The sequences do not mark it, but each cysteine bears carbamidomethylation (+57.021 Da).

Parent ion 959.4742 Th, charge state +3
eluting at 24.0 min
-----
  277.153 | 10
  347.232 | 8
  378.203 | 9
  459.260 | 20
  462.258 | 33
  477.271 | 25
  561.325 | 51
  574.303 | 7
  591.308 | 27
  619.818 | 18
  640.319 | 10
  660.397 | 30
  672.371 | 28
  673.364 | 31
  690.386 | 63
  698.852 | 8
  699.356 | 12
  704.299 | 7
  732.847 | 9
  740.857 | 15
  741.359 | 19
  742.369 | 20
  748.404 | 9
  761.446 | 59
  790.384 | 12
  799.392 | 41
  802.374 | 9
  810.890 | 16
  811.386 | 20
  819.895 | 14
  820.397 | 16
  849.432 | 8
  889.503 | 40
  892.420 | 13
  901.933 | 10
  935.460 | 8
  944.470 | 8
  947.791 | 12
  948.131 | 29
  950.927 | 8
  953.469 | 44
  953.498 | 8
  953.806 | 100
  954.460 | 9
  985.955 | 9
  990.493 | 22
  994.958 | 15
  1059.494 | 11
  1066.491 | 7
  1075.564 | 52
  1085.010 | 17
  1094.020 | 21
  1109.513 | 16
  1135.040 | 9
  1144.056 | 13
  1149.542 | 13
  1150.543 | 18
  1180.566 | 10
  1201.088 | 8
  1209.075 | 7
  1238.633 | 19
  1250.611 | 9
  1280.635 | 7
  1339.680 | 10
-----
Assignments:
347.232,y3
462.258,y4
561.325,y5
660.397,y6
761.446,y7
889.503,y8
1075.564,y10
1238.633,y11
619.818,y11²⁺
1339.680,y12
698.852,y13²⁺
742.369,y14²⁺
799.392,y15²⁺
1094.020,y20²⁺
277.153,b2
378.203,b3
477.271,b4
591.308,b5
690.386,b6
990.493,b9
1180.566,b10
790.384,y15-H2O²⁺
935.460,y17-NH3²⁺
1085.010,y20-H2O²⁺
1135.040,y21-NH3²⁺
459.260,b4-H2O
672.371,b6-H2O
673.364,b6-NH3
953.469,p-H2O³⁺
953.806,p-NH3³⁺
699.356,y13²⁺+i
ID: IYTVNVGNEW(+3.99)VNSGTYDAQTVVDTVK, good, 90%
Modified residues: oxidation to kynurenine on W10; Formula: C126H194N32O45; Explained intensity: 69%; Backbone bonds with an ion: 19 of 25

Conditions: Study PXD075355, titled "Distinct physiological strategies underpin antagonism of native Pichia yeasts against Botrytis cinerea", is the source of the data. The study covers Pichia kudriavzevii and Pichia kluyveri. The sample: material: cells from culture; treatment: mono-culture. Digest: trypsin. For these measurements the instrument was timsTOF Pro.